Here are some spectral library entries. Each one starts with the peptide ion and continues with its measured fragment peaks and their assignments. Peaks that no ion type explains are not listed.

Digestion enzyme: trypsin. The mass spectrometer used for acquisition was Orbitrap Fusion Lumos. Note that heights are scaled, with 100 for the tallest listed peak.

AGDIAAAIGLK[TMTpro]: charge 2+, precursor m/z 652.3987
moz:214.12; intensity:7.10; ion:int(AAA)
moz:244.09; intensity:28.59; ion:b3+
moz:256.17; intensity:6.14; ion:int(IAA)
moz:329.18; intensity:12.37; ion:a4+
moz:357.18; intensity:12.18; ion:b4+
moz:400.22; intensity:8.64; ion:a5+
moz:428.21; intensity:13.55; ion:b5+
moz:451.32; intensity:76.07; ion:y1+
moz:499.25; intensity:15.37; ion:b6+
moz:552.28; intensity:5.41; ion:b7-H2O+
moz:564.40; intensity:17.53; ion:y2+
moz:570.28; intensity:15.48; ion:b7+
moz:621.42; intensity:100.00; ion:y3+
moz:734.51; intensity:43.77; ion:y4+
moz:805.54; intensity:22.61; ion:y5+
moz:876.58; intensity:19.43; ion:y6+
moz:947.62; intensity:7.38; ion:y7+
Estimated probability: 99%